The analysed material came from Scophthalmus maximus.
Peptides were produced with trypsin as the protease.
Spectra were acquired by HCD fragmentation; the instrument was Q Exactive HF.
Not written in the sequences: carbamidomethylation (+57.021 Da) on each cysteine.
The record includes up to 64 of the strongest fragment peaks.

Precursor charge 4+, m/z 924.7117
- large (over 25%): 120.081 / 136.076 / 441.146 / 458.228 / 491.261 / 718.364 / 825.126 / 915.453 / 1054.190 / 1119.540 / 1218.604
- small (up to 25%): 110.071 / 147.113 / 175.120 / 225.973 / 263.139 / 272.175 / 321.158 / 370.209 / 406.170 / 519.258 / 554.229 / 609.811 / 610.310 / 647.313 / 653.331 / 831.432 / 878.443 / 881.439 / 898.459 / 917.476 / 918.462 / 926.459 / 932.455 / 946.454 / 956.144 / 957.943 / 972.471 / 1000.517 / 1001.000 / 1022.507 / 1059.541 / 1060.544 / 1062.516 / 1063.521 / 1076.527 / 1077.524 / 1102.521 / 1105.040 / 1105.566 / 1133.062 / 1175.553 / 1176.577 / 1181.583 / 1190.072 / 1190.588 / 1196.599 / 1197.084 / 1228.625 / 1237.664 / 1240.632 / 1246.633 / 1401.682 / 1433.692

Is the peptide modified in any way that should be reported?
Yes. Modification list: oxidation on M12.

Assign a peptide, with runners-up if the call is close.
AGGYGIQALGGM[Oxidation]LVEYVHGDFLNVVGFPLNHFCK
Estimated confidence: almost certain
Next best: none

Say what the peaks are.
{"y1": 147.113, "y7": 915.453, "y7(2+)": 458.228, "y8": 1062.516, "y9": 1119.540, "y10": 1218.604, "y10(2+)": 609.811, "y16(2+)": 932.455, "y17(2+)": 1001.000, "y20(2+)": 1196.599, "y31(4+)": 878.443, "b5": 406.170, "b6": 519.258, "b7": 647.313, "b8": 718.364, "b9": 831.432, "b15": 1433.692, "b21(2+)": 1076.527, "b22(2+)": 1133.062, "b23(2+)": 1190.072, "y9-17": 1102.521, "b23-17(2+)": 1181.583, "a6": 491.261, "int. YV": 263.139, "int. GIQA": 370.209, "Imm-H": 110.071, "Imm-F": 120.081, "Imm-Y": 136.076, "y10(2+)+i": 610.310, "y8+i": 1063.521}